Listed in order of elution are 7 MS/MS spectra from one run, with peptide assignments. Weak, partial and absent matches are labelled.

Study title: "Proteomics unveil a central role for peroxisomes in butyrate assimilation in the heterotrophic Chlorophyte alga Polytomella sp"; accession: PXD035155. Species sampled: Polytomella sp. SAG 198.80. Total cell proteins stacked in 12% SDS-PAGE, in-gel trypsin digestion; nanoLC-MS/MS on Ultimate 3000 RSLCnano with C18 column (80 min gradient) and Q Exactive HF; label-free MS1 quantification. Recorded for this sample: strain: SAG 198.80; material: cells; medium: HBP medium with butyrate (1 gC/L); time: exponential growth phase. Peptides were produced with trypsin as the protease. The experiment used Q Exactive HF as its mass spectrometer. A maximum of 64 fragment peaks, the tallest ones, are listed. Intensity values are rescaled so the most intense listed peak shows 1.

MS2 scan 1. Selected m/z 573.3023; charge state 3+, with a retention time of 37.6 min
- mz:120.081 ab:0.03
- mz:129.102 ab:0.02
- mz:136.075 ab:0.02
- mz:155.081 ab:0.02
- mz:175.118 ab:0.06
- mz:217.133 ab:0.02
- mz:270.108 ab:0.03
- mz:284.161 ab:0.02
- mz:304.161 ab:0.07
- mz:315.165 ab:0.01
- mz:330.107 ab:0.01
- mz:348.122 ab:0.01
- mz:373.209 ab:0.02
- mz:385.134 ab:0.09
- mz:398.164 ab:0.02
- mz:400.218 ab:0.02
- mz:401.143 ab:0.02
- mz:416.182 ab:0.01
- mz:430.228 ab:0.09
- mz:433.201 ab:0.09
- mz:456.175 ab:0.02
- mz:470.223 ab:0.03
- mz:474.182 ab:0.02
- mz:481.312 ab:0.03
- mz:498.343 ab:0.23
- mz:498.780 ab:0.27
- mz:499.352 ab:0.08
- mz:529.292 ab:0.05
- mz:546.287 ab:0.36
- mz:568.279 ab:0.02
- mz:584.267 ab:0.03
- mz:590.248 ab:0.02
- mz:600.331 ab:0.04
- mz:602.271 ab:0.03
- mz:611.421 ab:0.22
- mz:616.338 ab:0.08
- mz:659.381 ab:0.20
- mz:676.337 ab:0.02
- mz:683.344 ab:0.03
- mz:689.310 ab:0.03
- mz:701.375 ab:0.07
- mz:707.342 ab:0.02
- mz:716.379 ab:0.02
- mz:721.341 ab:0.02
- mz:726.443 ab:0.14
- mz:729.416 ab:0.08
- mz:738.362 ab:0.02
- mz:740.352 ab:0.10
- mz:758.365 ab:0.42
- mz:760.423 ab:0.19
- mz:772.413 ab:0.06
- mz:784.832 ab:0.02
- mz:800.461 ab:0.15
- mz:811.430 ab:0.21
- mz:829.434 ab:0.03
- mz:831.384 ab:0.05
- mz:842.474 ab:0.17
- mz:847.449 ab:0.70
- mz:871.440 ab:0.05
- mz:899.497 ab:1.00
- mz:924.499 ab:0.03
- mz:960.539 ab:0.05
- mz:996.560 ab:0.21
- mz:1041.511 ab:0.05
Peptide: LM[Oxidation]AEEVAALATAVGPEK selected as M+2, very likely, 90%
Mods: oxidation on M2 | Theoretical neutral mass: 1714.8811 Da | Precursor neutral mass: 1716.885 Da (M+2 peak)
Interpreted peaks: 373.209 (y3); 430.228 (y4); 529.292 (y5); 600.331 (y6); 701.375 (y7); 772.413 (y8); 590.248 (b5); 689.310 (b6); 831.384 (b8); 129.102 (y1-H2O); 304.161 (a3)

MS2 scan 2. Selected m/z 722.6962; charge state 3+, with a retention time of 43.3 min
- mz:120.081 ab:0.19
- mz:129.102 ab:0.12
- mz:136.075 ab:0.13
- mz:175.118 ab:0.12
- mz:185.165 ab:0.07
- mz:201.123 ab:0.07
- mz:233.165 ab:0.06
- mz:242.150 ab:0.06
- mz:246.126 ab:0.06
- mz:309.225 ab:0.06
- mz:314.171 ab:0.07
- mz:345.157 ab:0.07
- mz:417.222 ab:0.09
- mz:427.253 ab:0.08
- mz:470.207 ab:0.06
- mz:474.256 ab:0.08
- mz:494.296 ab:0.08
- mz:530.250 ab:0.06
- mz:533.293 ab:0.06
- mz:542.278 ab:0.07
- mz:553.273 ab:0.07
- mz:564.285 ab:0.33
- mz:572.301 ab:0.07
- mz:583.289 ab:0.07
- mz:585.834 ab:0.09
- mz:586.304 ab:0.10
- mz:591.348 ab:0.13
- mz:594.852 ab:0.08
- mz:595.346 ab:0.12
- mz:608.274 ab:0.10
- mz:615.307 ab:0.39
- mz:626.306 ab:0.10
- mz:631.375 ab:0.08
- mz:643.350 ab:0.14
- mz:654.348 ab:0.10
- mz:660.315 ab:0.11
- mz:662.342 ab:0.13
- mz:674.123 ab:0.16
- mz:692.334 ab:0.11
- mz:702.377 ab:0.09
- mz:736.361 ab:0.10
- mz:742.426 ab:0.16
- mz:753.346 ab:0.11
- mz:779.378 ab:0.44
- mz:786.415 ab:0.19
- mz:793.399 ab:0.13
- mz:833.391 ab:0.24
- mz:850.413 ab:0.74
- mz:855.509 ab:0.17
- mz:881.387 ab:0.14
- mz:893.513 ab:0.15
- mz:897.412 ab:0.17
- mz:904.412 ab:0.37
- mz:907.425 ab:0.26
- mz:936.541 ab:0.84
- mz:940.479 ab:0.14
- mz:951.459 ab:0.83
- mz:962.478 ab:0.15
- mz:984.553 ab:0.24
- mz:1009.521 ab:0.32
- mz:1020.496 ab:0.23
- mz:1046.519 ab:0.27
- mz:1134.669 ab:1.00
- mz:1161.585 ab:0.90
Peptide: GLAMNIVSM[Oxidation]APITASQFGANR selected as M+1, very likely, 90%; else GLAMN[Deamidated]IVSM[Oxidation]APITASQFGANR, long shot, 5%
Deamidation and a 13C precursor both add about 1 Da.
Mods: oxidation on M9 | Theoretical neutral mass: 2164.0769 Da | Precursor neutral mass: 2165.067 Da (M+1 peak)
Interpreted peaks for the first candidate: 175.118 (y1); 417.222 (y4); 564.285 (y5); 779.378 (y7); 850.413 (y8); 951.459 (y9); 1161.585 (y11); 962.478 (y18 2+); 242.150 (b3); 786.415 (b8); 833.391 (y8-NH3); 572.301 (y11-H2O 2+); 470.207 (b5-NH3); 583.289 (b6-NH3); 120.081 (imm(F))

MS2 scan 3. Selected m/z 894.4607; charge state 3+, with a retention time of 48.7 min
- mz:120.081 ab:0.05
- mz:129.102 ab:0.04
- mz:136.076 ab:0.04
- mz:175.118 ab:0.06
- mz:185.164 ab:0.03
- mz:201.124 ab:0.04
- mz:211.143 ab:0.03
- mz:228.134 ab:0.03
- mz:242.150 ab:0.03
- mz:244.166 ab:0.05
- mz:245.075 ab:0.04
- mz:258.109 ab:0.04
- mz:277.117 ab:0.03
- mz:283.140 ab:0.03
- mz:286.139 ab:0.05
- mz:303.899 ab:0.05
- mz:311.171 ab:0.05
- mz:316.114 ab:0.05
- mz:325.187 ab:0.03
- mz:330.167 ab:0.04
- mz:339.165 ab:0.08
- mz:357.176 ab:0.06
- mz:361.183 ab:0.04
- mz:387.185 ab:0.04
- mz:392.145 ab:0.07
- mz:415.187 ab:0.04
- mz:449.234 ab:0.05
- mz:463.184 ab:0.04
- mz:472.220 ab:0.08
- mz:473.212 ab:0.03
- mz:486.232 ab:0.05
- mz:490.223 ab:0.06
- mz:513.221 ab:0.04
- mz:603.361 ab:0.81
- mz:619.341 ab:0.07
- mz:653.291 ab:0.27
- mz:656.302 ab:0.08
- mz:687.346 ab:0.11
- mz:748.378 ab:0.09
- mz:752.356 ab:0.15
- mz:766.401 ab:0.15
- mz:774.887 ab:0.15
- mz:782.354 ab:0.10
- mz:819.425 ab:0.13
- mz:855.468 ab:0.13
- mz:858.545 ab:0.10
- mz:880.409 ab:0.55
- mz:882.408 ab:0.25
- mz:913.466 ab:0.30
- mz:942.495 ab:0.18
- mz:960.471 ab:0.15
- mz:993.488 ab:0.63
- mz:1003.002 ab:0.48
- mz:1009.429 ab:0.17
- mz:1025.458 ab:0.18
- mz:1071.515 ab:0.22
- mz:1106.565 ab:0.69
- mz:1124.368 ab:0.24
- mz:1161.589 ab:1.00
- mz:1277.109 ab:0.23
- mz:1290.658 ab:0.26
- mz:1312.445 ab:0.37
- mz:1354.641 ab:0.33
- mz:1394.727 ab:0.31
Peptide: VADEFISVTLDAEKGGEVTDPAIFR selected as M+2, toss-up, 55%; else other, toss-up, 45%
Precursor neutral mass: 2680.360 Da (M+2 peak)
Interpreted peaks: 175.118 (y1); 603.361 (y5); 819.425 (y7); 1161.589 (y11); 1003.002 (y19 2+); 1290.658 (y24 2+); 286.139 (b3); 415.187 (b4); 387.185 (a4); 316.114 (int. ADE); 330.167 (int. TLD); 392.145 (int. DEF); 463.184 (int. ADEF); 120.081 (imm(F))

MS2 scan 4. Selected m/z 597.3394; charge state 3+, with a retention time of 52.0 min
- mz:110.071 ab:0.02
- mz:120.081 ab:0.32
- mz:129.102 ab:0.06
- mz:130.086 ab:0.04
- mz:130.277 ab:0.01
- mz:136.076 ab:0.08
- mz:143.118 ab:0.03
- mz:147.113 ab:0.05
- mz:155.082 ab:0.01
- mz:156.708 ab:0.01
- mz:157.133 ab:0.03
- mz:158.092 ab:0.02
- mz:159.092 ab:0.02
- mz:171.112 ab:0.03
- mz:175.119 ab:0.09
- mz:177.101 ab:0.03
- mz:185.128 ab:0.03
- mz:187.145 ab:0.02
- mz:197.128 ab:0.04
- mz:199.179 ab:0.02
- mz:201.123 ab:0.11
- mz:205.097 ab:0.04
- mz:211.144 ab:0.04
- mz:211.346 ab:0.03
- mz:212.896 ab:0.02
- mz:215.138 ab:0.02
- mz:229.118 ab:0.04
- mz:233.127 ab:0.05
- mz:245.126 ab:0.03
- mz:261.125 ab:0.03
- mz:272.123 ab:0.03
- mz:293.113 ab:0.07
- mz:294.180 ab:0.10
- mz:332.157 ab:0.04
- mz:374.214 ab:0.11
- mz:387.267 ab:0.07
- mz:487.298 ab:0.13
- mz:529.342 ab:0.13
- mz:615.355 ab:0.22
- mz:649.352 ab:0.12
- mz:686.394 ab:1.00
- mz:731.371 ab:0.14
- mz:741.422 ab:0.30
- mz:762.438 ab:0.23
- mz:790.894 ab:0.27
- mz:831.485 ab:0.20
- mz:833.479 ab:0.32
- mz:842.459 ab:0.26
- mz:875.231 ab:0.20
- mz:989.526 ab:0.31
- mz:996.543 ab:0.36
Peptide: TKLEVAEAFIAQLAQR selected as M+2, very likely, 90%
Mods: none | Theoretical neutral mass: 1786.9941 Da | Precursor neutral mass: 1788.996 Da (M+2 peak)
Interpreted peaks: 175.119 (y1); 374.214 (y3); 487.298 (y4); 615.355 (y5); 686.394 (y6); 842.459 (b8); 989.526 (b9); 158.092 (y1-NH3); 143.118 (int. VA-CO); 157.133 (int. IA-CO); 171.112 (int. VA); 185.128 (int. IA); 201.123 (int. EV-CO); 229.118 (int. EV); 272.123 (int. AEA); 120.081 (imm(F))

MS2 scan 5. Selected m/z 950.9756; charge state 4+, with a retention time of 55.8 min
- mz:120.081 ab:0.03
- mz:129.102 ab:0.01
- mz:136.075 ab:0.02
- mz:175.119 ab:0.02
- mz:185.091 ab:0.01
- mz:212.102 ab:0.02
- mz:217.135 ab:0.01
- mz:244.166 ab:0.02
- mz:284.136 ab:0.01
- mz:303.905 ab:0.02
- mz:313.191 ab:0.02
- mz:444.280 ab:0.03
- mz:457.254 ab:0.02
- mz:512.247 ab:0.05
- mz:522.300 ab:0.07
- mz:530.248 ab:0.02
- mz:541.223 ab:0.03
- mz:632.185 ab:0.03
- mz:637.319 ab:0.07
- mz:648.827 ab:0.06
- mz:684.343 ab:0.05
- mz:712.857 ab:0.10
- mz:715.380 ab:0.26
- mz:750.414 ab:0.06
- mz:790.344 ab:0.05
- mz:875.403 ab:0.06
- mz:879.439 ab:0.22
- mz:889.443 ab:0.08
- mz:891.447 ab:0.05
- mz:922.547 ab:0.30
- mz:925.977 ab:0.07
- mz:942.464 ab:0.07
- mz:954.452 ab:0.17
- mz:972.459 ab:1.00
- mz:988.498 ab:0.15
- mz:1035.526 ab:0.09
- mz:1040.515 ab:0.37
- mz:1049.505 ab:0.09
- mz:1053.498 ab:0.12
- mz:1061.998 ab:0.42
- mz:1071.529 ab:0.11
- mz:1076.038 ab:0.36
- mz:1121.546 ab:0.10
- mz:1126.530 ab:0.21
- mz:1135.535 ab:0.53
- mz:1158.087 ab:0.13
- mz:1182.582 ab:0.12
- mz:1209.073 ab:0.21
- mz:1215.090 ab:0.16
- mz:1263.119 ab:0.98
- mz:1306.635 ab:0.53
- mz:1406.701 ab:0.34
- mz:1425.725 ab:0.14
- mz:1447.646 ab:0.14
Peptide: SGIMSADKVVTVSPNYATEITRDESLGVELDSFLR selected as M+1, very likely, 90%
Mods: none | Theoretical neutral mass: 3798.8986 Da | Precursor neutral mass: 3799.873 Da (M+1 peak)
Interpreted peaks: 175.119 (y1); 522.300 (y4); 637.319 (y5); 750.414 (y6); 879.439 (y7); 1035.526 (y9); 1040.515 (y18 2+); 1076.038 (y19 2+); 1263.119 (y22 2+); 1306.635 (y23 2+); 1406.701 (y25 2+); 889.443 (b9); 988.498 (b10); 1071.529 (b11-H2O); 120.081 (imm(F)); 136.075 (imm(Y))

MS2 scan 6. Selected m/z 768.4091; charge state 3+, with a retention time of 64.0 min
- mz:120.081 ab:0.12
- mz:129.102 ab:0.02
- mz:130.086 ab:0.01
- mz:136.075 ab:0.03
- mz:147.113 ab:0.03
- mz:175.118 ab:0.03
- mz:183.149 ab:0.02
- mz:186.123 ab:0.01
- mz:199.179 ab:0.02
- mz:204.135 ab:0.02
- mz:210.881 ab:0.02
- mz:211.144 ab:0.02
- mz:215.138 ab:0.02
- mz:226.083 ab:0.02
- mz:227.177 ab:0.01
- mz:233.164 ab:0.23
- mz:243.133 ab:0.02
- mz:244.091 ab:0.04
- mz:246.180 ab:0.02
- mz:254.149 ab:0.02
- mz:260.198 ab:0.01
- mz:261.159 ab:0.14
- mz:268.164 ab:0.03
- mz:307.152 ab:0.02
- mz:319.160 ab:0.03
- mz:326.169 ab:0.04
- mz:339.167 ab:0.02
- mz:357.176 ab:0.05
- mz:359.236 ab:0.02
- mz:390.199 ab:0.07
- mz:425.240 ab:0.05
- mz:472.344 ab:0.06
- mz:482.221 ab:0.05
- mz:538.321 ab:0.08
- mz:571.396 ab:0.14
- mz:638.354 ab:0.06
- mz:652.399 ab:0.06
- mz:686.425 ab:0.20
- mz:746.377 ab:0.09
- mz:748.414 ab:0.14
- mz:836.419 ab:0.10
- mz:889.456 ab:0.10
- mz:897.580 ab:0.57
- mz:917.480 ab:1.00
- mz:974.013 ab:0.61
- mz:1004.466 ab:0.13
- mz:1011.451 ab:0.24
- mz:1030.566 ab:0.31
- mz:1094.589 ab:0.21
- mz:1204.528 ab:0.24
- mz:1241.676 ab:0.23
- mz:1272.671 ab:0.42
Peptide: QDLIGALSAGEIAENLDLVAIR with a sodium ion in place of a proton (+21.982 Da) (unlocalised), toss-up, 40%; else other, toss-up, 60%
Precursor neutral mass: 2302.205 Da
Interpreted peaks: 175.118 (y1); 359.236 (y3); 571.396 (y5); 686.425 (y6); 917.480 (y18 2+); 974.013 (y19 2+); 1030.566 (y20 2+); 244.091 (b2); 357.176 (b3); 226.083 (b2-H2O); 339.167 (b3-H2O)

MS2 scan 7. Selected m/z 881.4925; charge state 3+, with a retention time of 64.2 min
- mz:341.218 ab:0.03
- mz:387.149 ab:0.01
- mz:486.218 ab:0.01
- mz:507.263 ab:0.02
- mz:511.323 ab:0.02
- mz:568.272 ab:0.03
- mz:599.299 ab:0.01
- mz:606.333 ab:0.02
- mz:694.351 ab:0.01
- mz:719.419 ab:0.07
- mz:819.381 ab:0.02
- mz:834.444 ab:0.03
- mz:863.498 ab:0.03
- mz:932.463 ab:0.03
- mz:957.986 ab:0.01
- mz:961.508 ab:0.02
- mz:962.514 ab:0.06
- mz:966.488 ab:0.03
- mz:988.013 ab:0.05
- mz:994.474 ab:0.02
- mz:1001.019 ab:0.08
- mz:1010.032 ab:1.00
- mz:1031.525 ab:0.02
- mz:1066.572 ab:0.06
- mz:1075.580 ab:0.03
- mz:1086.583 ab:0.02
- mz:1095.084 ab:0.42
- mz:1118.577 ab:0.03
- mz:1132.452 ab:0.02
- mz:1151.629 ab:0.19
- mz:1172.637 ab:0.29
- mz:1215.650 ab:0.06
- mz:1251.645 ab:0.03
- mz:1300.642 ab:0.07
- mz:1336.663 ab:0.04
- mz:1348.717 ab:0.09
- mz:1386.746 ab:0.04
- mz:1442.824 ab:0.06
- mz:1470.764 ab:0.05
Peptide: unknown
Precursor neutral mass: 2641.456 Da